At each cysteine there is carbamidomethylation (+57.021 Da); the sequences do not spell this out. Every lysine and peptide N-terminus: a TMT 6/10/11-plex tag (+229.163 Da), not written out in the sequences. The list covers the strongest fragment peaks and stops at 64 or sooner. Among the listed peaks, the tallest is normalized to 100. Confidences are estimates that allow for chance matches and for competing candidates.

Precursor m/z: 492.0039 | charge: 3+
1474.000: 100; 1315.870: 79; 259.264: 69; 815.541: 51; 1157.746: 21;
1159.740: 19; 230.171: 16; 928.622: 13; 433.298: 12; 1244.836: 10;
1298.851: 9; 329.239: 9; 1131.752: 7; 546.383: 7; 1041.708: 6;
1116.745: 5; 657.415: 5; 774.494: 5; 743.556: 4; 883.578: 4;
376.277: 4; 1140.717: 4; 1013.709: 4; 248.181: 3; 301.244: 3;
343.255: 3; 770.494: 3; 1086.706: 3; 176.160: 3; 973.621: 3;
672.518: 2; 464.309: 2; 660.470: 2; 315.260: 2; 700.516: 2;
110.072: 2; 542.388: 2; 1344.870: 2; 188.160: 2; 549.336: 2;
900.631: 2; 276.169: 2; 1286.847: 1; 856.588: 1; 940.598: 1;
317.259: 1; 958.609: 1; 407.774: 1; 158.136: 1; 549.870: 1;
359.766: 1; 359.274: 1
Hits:
  LKDLIGK | probable
Chemical formula: C60[13C]12H127N12[15N]3O16; Monoisotopic mass: 1472.9899 Da; Cleavages seen: 6 of 6; Residues whose order the peaks leave open: none
Labelled peaks: y1 = 376.28; y2 = 433.30; y3 = 546.38; y5 = 774.49; y6 = 1131.75; b1 = 343.26; b2 = 700.52; b3 = 815.54; b4 = 928.62; b5 = 1041.71; b6^2+ = 549.87; a1 = 315.26; a2 = 672.52; a4 = 900.63; a5 = 1013.71; p = 1474.00; intact tag = 230.17

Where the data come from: Source species: Bacillus subtilis PY79. Spores lysed in 8 M urea, reduced with TCEP, alkylated with chloroacetamide, digested with LysC and trypsin, C18 desalted, TMT10plex labelled, high-pH reversed-phase fractionated into 8 fractions; nano-UPLC C18 with Orbitrap Fusion Lumos HCD data-dependent acquisition. Experimental condition: strain: PY79; material: mature spores; extract: high pH reversed-phase peptide fraction; fraction: 7. Protease: trypsin.